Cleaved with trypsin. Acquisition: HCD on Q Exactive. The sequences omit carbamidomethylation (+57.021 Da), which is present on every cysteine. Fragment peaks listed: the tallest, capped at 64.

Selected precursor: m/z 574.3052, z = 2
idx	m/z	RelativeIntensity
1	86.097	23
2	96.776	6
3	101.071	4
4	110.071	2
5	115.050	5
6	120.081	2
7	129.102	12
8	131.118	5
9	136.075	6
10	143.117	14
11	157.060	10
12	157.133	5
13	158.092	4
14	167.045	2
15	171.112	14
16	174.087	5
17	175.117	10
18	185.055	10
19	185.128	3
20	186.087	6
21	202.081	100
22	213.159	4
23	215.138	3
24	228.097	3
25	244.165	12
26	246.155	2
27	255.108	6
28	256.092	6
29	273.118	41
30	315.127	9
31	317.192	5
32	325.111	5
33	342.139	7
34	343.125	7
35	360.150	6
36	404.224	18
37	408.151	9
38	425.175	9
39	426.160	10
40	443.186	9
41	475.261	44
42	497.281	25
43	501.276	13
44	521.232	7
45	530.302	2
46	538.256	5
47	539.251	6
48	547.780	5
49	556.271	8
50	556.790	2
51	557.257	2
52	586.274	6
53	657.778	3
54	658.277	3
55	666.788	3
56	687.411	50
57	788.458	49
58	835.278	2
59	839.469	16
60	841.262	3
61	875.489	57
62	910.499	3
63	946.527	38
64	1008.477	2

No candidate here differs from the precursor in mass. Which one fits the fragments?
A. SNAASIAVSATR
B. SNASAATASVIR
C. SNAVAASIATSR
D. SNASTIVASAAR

Answer: D
Match counts for b and y ions: 5 for A, 7 for B, 5 for C and 12 for D.

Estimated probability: 0.99
Ion assignments: immonium L/I 86.097, int VA-CO 143.117, y1-NH3 158.092, int VA 171.112, a2 174.087, y1 175.117, b2-NH3 185.055, int NA 186.087, b2 202.081, int IV 213.159, int TI 215.138, y2 246.155, b3-H2O 255.108, b3-NH3 256.092, b3 273.118, y3 317.192, b4-H2O 342.139, b4-NH3 343.125, b4 360.150, y4 404.224, b5-H2O 443.186, y5 475.261, b6-H2O 556.271, b6-NH3 557.257, y7 687.411, y8 788.458, y9 875.489, y10 946.527